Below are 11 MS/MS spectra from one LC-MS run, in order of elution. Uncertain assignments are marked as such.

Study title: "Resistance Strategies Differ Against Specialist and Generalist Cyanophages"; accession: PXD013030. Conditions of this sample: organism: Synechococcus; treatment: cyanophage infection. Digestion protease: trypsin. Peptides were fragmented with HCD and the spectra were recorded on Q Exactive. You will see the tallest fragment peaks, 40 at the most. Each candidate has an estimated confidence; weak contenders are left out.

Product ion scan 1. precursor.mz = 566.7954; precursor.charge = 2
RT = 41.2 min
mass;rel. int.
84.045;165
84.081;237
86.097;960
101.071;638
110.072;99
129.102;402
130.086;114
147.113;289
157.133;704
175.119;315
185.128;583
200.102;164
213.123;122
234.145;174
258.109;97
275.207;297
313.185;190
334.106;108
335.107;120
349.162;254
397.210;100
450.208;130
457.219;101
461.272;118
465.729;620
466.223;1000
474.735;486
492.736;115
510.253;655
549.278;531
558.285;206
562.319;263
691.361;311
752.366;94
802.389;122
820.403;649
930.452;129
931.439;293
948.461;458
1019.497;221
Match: LAEQETGEKK 80% or LAQEETGEKK 20%
The peaks leave doubt about the order of one residue pair.
Interpreted peaks (first sequence): 84.045 = immonium E-H2O | 84.081 = immonium K-NH3 | 86.097 = immonium L/I | 101.071 = immonium Q | 129.102 = y1-H2O | 130.086 = y1-NH3 | 147.113 = y1 | 157.133 = a2 | 185.128 = b2 | 258.109 = int EQ | 275.207 = y2 | 461.272 = y4 | 465.729 = y8-H2O++ | 466.223 = y8-NH3++ | 474.735 = y8++ | 510.253 = y9++ | 558.285 = precursor-NH3++ | 562.319 = y5 | 691.361 = y6 | 802.389 = y7-NH3 | 930.452 = y8-H2O | 931.439 = y8-NH3 | 948.461 = y8 | 1019.497 = y9

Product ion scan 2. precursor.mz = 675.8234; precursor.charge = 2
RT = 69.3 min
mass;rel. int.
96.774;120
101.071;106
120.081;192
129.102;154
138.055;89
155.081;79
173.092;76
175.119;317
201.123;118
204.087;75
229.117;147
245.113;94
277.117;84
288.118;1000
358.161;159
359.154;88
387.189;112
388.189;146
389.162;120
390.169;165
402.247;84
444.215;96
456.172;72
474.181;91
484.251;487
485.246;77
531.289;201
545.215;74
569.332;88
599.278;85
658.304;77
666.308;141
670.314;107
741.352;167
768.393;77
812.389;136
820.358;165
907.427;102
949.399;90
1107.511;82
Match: SRAEGFGDEVQR 90%
Formula: C55H87N19O21
Order not shown by the fragments: S1-R2, A3-E4, G5-D8, V10-Q11
Interpreted peaks: 101.071 = immonium Q | 120.081 = immonium F | 175.119 = y1 | 402.247 = y3 | 444.215 = b4 | 531.289 = y4 | 820.358 = b8 | 907.427 = y8 | 949.399 = b9 | 1107.511 = y10

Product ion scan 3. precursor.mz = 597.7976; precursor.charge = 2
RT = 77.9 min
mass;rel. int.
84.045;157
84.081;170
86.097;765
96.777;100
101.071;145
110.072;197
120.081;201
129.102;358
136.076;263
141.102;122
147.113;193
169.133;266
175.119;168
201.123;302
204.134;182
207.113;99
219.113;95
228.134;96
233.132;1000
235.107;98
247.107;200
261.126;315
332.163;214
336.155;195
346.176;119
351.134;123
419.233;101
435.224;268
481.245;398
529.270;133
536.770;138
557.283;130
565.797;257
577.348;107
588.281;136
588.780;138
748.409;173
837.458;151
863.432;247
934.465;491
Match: M(ox)IADAMDKVGK 99%
Formula: C49H87N13O17S2
Order not shown by the fragments: M1-I2, A5-V9
Interpreted peaks: 84.081 = immonium K-NH3 | 86.097 = immonium L/I | 129.102 = y1-H2O | 147.113 = y1 | 204.134 = y2 | 233.132 = a2 | 261.126 = b2 | 332.163 = b3 | 565.797 = precursor-CH4SO++ | 748.409 = y7 | 863.432 = y8 | 934.465 = y9

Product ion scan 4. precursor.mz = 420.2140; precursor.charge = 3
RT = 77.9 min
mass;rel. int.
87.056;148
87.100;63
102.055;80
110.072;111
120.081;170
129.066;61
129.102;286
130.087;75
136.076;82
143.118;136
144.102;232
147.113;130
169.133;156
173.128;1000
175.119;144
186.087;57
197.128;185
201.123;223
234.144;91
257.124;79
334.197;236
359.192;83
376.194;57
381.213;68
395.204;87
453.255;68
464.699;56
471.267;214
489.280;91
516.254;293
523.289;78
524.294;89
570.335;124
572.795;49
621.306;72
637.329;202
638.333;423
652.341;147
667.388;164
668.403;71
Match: GGLGNAHYLSNR 99%
Formula: C53H83N19O17
Order not shown by the fragments: G4-A6, S10-N11
Interpreted peaks: 87.056 = a2 | 110.072 = immonium H | 136.076 = immonium Y | 175.119 = y1 | 376.194 = y3 | 395.204 = y6++ | 471.267 = y4-H2O | 489.280 = y4 | 516.254 = y9++ | 572.795 = y10++ | 652.341 = y5

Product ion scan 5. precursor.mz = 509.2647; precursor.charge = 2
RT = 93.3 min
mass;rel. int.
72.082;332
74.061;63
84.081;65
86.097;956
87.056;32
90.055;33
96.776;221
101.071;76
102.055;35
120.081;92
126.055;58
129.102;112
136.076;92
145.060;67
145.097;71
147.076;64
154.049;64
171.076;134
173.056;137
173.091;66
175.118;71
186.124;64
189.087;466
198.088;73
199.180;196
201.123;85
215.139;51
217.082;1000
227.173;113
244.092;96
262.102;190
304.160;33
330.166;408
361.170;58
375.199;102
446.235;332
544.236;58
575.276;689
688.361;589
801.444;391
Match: ESLIAEAER 65% or SELIAEAER 5%
The peaks leave doubt about the order of one residue pair.
Interpreted peaks (first sequence): 86.097 = immonium L/I | 102.055 = a1 | 175.118 = y1 | 189.087 = a2 | 199.180 = int LI-CO | 201.123 = int SL | 217.082 = b2 | 227.173 = int LI | 304.160 = y2 | 330.166 = b3 | 375.199 = y3 | 575.276 = y5 | 688.361 = y6 | 801.444 = y7

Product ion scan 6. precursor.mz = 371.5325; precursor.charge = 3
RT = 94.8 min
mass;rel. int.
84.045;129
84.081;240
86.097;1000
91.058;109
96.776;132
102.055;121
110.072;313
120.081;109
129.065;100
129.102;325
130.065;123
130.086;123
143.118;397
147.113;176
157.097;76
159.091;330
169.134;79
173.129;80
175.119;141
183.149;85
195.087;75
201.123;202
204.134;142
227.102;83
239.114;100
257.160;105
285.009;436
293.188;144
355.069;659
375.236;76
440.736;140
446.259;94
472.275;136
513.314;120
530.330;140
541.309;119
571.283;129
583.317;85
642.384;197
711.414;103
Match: TNWGIGHSLK 45% or TNWGIGHSIK 45%
I/L variants: identical fragment masses.
Interpreted peaks (first sequence): 84.081 = immonium K-NH3 | 86.097 = immonium L/I | 110.072 = immonium H | 129.102 = y1-H2O | 130.086 = y1-NH3 | 147.113 = y1 | 159.091 = immonium W | 440.736 = y8-NH3++ | 541.309 = y5 | 711.414 = y7

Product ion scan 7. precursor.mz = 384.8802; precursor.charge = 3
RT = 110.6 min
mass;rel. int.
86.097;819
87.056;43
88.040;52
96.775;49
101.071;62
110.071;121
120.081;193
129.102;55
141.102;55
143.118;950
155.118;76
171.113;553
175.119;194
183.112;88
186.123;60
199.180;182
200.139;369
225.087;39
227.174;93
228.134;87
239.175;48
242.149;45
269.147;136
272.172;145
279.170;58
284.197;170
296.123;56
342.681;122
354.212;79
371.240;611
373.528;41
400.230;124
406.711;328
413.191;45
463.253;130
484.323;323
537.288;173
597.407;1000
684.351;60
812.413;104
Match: NLIGAFHQPR 99%
Formula: C52H81N17O13
Order not shown by the fragments: N1-L2, G4-A5
Interpreted peaks: 86.097 = immonium L/I | 87.056 = a1 | 101.071 = immonium Q | 110.071 = immonium H | 120.081 = immonium F | 175.119 = y1 | 200.139 = a2 | 228.134 = b2 | 242.149 = int IGA | 269.147 = y4++ | 272.172 = y2 | 284.197 = int LIG | 342.681 = y5++ | 400.230 = y3 | 406.711 = y7++ | 413.191 = int FHQ | 463.253 = y8++ | 537.288 = y4 | 684.351 = y5 | 812.413 = y7

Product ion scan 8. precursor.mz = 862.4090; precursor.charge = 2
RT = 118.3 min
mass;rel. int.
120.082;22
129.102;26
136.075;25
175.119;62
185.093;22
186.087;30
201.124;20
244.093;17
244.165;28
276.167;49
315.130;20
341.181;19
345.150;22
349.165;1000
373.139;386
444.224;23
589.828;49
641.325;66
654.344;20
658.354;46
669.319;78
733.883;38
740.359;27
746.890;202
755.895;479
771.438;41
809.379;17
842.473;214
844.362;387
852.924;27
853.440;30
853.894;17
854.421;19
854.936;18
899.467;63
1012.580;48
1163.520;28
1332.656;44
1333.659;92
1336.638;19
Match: no peptide assigned

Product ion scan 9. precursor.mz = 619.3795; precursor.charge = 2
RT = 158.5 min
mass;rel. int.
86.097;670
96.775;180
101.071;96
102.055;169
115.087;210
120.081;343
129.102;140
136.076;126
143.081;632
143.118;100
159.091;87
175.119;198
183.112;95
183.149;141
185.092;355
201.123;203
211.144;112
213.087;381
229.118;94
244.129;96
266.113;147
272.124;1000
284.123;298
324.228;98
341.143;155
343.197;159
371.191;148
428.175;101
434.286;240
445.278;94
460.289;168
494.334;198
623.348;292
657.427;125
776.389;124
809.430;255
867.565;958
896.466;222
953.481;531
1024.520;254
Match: AAEVPLIVAINK 45% or AAEVPIIVAINK 45%
I/L variants: identical fragment masses.
Interpreted peaks (first sequence): 86.097 = immonium L/I | 102.055 = immonium E | 115.087 = a2 | 129.102 = y1-H2O | 143.081 = b2 | 183.149 = int PL-CO | 201.123 = int EV-CO | 211.144 = int PL | 229.118 = int EV | 244.129 = a3 | 272.124 = b3 | 324.228 = int PLI | 343.197 = a4 | 371.191 = b4 | 434.286 = y8++ | 445.278 = y4 | 494.334 = int PLIVA | 657.427 = y6 | 867.565 = y8

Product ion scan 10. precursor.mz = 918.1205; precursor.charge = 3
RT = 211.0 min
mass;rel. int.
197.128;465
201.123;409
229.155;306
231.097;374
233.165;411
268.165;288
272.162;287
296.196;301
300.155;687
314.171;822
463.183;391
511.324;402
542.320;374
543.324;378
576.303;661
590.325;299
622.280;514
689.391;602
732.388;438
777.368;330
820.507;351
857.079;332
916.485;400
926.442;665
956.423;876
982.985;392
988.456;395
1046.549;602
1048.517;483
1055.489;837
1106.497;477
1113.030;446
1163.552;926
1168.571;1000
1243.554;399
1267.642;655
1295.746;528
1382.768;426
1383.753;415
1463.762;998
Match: LAEITEMIHTASLVHDDVVDEASTR 90%
Formula: C116H190N32O43S
Order not shown by the fragments: L1-E3, H9-V14, D16-V18, V19-R25
Interpreted peaks: 272.162 = int ASL | 314.171 = b3 | 622.280 = y11++ | 777.368 = y7 | 926.442 = y17++ | 982.985 = y18++ | 1048.517 = y19++ | 1106.497 = y10 | 1113.030 = y20++ | 1163.552 = y21++ | 1243.554 = y11

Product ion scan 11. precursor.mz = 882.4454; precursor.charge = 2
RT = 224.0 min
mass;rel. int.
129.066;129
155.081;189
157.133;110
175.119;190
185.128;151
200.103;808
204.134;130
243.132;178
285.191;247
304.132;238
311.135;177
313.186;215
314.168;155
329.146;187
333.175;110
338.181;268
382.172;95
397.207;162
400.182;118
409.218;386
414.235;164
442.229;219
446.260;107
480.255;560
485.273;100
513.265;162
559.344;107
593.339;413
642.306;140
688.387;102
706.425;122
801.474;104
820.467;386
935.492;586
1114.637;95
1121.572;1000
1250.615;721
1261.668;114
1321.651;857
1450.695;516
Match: GVM(ox)AQM(ox)EALLELLEGK 90%
Formula: C75H130N18O26S2
Order not shown by the fragments: G1-M3, A4-Q5, E7-L9, G15-K16
Interpreted peaks: 204.134 = y2 | 304.132 = b3 | 333.175 = y3 | 446.260 = y4 | 559.344 = y5 | 688.387 = y6 | 801.474 = y7 | 1114.637 = y10 | 1261.668 = y11